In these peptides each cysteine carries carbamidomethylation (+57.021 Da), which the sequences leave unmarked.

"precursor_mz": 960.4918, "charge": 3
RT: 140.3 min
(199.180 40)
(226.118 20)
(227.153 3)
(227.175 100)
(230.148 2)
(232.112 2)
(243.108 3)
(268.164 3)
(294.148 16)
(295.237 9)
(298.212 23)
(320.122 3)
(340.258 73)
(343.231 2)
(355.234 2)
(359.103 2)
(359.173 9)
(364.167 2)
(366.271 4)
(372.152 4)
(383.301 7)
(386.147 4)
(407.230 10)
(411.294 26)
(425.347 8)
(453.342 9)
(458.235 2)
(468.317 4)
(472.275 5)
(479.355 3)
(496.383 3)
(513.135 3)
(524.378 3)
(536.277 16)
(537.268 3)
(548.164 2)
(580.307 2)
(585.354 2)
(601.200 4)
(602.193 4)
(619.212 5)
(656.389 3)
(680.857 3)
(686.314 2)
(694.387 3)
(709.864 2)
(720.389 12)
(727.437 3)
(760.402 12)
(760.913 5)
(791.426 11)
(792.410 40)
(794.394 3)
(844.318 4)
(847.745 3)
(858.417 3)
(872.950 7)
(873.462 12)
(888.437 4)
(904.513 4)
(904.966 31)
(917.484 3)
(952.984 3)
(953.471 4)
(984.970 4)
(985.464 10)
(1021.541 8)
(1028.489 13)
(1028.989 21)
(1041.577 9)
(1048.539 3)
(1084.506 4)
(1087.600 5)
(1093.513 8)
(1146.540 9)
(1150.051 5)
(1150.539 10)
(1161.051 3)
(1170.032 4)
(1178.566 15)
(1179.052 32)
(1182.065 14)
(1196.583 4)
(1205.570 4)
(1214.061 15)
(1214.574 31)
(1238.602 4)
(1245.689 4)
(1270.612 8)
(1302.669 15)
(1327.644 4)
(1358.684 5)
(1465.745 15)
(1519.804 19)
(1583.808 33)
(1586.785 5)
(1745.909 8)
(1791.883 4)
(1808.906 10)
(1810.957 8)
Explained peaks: a2+ 199.180, internal PQ 226.118, b2+ 227.175, y2-CH4SO+ 230.148, internal AGN 243.108, y2+ 294.148, internal LIA 298.212, b3+ 340.258, y3-CH4SO+ 343.231, internal LIAG 355.234, internal AGNE 372.152, internal CPQ 386.147, y3+ 407.230, internal LLIA 411.294, a4+ 425.347, b4+ 453.342, y4-CH4SO+ 472.275, a5+ 496.383, b5+ 524.378, y4+ 536.277, y5-CH4SO+ 585.354, y6+ 720.389, y7-CH4SO+ 727.437, y14-CH4SO++ 760.402, y7+ 791.426, y14++ 792.410, y8+ 904.513, y16++ 904.966, y17++ 984.970, y18++ 1028.489, y18++ isotope 1028.989, y9+ 1041.577, y19-NH3++ 1084.506, y21-CH4SO++ 1146.540, y20++ 1150.051, y21-NH3++ 1170.032, y21++ 1178.566, y22-CH4SO++ 1182.065, y22-NH3++ 1205.570, y22++ 1214.061, y23-CH4SO++ 1238.602, y23++ 1270.612, y12+ 1358.684, y14-CH4SO+ 1519.804, y14+ 1583.808, y16-NH3+ 1791.883, y16+ 1808.906
Call: LLLIAGNESCPQPQTSEHLAAIEIM[+15.9949]K
Est. probability: 99%
PTMs: oxidation on M25; Theoretical neutral mass: 2878.4569 Da; Mass error: -1.1 ppm; Share of listed intensity explained: 68%

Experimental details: The sample comes from Homo sapiens. Recorded for this sample: strain: K562; treatment: none (nuclear proteome); extract: nuclear extract, FASP digest; method: label-free, SAX fractionation; fraction: SAX pH 5. MS2 fragmentation method: HCD.